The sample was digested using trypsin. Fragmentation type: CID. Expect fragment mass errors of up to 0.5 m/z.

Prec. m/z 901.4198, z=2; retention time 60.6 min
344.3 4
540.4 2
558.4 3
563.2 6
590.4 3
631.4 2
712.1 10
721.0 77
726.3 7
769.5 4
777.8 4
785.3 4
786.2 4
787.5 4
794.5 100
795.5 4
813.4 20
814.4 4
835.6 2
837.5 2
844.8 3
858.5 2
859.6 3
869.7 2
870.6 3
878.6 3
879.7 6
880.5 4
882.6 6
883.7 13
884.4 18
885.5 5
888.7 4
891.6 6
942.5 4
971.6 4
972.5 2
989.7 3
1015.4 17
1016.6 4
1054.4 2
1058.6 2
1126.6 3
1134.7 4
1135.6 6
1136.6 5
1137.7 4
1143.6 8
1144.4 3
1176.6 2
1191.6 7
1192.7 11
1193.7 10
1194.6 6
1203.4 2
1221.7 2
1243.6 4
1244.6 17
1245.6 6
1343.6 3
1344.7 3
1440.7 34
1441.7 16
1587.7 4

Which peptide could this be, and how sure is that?
ITFPVTQMASYDDEGK (very strong, 99%)

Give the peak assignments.
* 344.3 = b3-H2O
* 540.4 = b5-H2O
* 558.4 = b5
* 563.2 = y5
* 631.4 = a6
* 712.1 = y13-H2O++
* 721.0 = y13++
* 726.3 = y6
* 769.5 = b7-H2O
* 787.5 = b7
* 794.5 = y14++
* 813.4 = y7
* 814.4 = y7 13C
* 884.4 = y8
* 885.5 = y8 13C
* 971.6 = b9-H2O
* 1015.4 = y9
* 1016.6 = y9 13C
* 1058.6 = b10-H2O
* 1143.6 = y10
* 1144.4 = y10 13C
* 1221.7 = b11-H2O
* 1244.6 = y11
* 1245.6 = y11 13C
* 1343.6 = y12
* 1344.7 = y12 13C
* 1440.7 = y13
* 1441.7 = y13 13C
* 1587.7 = y14

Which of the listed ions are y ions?
y5, y6, y7, y8, y9, y10, y11, y12, y13 and y14.

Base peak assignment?
At m/z 794.5 the ion is y14++, which denotes the last 14 residues (FPVTQMASYDDEGK), charge 2+.